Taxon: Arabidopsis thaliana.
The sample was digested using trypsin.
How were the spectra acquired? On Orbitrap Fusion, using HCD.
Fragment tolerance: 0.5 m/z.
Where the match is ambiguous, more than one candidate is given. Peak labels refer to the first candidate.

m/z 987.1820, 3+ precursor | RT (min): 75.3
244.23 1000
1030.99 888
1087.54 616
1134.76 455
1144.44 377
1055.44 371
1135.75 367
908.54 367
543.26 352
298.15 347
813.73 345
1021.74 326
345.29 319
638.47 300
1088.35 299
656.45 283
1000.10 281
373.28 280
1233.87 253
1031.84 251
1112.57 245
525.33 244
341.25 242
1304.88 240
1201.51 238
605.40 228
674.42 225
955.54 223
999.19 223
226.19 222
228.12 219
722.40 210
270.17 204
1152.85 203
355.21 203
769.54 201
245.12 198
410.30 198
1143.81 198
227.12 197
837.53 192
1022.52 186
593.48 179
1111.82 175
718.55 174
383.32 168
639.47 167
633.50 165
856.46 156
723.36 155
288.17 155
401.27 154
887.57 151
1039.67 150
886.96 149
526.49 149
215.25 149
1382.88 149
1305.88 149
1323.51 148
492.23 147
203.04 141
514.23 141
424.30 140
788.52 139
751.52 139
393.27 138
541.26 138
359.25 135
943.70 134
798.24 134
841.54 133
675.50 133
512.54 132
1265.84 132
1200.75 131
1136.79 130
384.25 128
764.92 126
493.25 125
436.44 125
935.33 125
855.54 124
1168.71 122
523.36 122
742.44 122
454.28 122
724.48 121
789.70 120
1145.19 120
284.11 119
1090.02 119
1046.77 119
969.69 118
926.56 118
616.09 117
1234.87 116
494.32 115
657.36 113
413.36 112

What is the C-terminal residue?
Lysine, K.

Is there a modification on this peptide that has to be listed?
Modified: yes (oxidation on M13).

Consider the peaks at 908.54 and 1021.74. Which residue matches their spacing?
The match is leucine or isoleucine (L/I): gap 113.20, residue mass 113.08.

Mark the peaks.
y2 244.23 | y3 345.29 | b4 373.28 | y5 593.48 | b7-18 656.45 | b7-18 iso1 657.36 | b7 674.42 | y6 722.40 | y14(2+) 764.92 | b8-18 769.54 | y15(2+) 813.73 | y7 837.53 | y8 908.54 | y17(2+) 943.70 | b10-18 969.69 | y9 1021.74 | y19(2+) 1030.99 | y20(2+) 1087.54 | y10 1134.76 | y10 iso1 1135.75 | y21(2+) 1143.81 | y11 1233.87 | y12 1304.88 | y12 iso1 1305.88

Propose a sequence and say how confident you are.
DSIGSTLLLSSLM(+15.99)PSHAVIIADETFTPK (very high)

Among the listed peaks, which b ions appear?
b4 and b7.

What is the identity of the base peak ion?
Ion: y2. m/z: 244.23. Corresponds to the last 2 residues (PK), charge 1+.

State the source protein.
Isoleucine--tRNA ligase, cytoplasmic (At4g10320, F4JLM5), residues 1062 to 1089; number of other genes with the same peptide: 1.

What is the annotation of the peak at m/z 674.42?
m/z 674.42 corresponds to b7, i.e. the first 7 residues (DSIGSTL), charge 1+.